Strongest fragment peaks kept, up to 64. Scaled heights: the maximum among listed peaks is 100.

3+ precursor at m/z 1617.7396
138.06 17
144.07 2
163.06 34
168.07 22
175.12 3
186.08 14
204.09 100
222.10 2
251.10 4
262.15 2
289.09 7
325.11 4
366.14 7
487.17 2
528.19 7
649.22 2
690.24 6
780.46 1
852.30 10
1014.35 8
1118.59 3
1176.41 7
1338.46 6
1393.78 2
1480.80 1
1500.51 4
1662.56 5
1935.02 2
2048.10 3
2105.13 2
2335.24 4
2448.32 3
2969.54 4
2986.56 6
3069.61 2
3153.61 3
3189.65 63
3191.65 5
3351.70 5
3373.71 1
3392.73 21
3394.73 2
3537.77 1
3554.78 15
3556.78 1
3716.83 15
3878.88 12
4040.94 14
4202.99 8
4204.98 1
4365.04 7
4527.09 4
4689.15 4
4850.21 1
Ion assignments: ox HexNAc at 204.09 | Y1 at 3189.65 | ox HexNAc-2H2O at 168.07 | Y2 at 3392.73 | ox HexNAc fragment at 138.06 | Y3 at 3554.78 | Y4 at 3716.83 | ox HexNAc-H2O at 186.08 | Y5 at 3878.88 | ox HexHexNAc at 366.14 | ox Hex2HexNAc at 528.19 | Y0 at 2986.56 | internal-YS at 251.10 | b18 at 2335.24 | b19 at 2448.32 | b15 at 2048.10 | y1 at 175.12 | b14 at 1935.02 | ox HexNAc fragment at 144.07 | b16 at 2105.13 | y2 at 262.15 | b9 at 1393.78 | b10 at 1480.80 | b4 at 780.46
First choice: (+304.21)-FQISPQLQFSPEEVLGMVLN(+1864.63)YSR
Conf.: strong, 90%
Cleavages seen: 10 of 22 | Measured neutral mass: 4850.197 Da | Order not shown by the fragments: F1-S4, P5-F9, P11-V14, M17-V18, N20-Y21

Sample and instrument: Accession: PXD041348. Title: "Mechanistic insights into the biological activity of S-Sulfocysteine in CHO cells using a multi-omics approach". The sample material stems from Cricetulus griseus. Cleavage enzyme: trypsin. Source instrument: timsTOF Pro.